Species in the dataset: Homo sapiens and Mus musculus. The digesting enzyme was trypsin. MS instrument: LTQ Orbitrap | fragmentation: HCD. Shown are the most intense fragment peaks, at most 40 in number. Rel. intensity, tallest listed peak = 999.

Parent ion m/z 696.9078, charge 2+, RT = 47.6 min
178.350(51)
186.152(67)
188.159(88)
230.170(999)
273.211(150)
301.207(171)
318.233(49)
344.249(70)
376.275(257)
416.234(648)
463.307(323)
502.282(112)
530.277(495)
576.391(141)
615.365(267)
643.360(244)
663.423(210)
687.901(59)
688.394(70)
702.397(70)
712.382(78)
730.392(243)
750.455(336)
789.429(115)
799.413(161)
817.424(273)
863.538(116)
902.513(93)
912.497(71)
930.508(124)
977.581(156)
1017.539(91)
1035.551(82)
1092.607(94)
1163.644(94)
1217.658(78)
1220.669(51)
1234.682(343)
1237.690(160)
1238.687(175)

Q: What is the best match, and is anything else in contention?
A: (tmt)-AN(deam)NLSSLSK(tmt) - firm

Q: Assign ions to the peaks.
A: 230.170 = whole tag | 273.211 = a1 | 301.207 = b1 | 376.275 = y1 | 416.234 = b2 | 463.307 = y2 | 502.282 = a3 | 530.277 = b3 | 576.391 = y3 | 615.365 = a4 | 643.360 = b4 | 663.423 = y4 | 687.901 = precursor-18^2+ | 688.394 = precursor-17^2+ | 702.397 = a5 | 712.382 = b5-18 | 730.392 = b5 | 750.455 = y5 | 789.429 = a6 | 799.413 = b6-18 | 817.424 = b6 | 863.538 = y6 | 902.513 = a7 | 912.497 = b7-18 | 930.508 = b7 | 977.581 = y7 | 1017.539 = b8 | 1092.607 = y8

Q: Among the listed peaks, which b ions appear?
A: b1, b2, b3, b4, b5, b6, b7 and b8.

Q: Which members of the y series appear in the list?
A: y1, y2, y3, y4, y5, y6, y7 and y8.

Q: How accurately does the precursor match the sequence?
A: Theoretical m/z 696.9086; mass error -1.1 ppm.